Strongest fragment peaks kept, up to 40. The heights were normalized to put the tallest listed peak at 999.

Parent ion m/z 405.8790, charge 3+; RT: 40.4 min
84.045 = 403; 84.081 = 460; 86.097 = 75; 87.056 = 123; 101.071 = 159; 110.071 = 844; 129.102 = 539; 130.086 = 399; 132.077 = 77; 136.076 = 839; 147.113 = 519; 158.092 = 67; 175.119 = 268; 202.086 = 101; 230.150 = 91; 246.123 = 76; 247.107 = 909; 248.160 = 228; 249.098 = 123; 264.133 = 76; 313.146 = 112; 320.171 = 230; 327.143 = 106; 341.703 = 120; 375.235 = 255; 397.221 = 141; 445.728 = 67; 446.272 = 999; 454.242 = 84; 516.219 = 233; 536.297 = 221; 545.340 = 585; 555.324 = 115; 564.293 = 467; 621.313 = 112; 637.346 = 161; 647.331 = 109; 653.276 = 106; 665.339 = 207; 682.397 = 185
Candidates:
#1 QYNQHVASLR, 0.99
Modifications: none; Molecular formula: C52H82N18O16; Monoisotopic mass: 1214.6156 Da; Precursor mass error: -0.4 ppm; Cleavages seen: 5 of 9; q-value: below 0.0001; Protein: Pentacotripeptide-repeat region of PRORP domain-containing protein (LtaPh_2904451, A0A640KL19); Position in protein: 62-71; Taxon: Leishmania tarentolae; Stretches of unproven order: Q1-Q4, S8-L9
Interpreted peaks:
446.27	y4+
110.07	Imm-H
136.08	Imm-Y
545.34	y5+
84.05	Imm-Q-NH3
175.12	y1+
375.24	y3+
516.22	b4-H2O+
682.40	y6+
101.07	a1+
397.22	y7-NH3++
87.06	Imm-N
341.70	y6++
653.28	b5-H2O+
327.14	b5-H2O++
454.24	y8-NH3++
264.13	a2+
86.10	Imm-L/I
158.09	y1-NH3+

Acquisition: The study's record names Leishmania tarentolae and Trypanosoma cruzi cruzi. Digestion protease: trypsin. Acquisition: HCD on Q Exactive.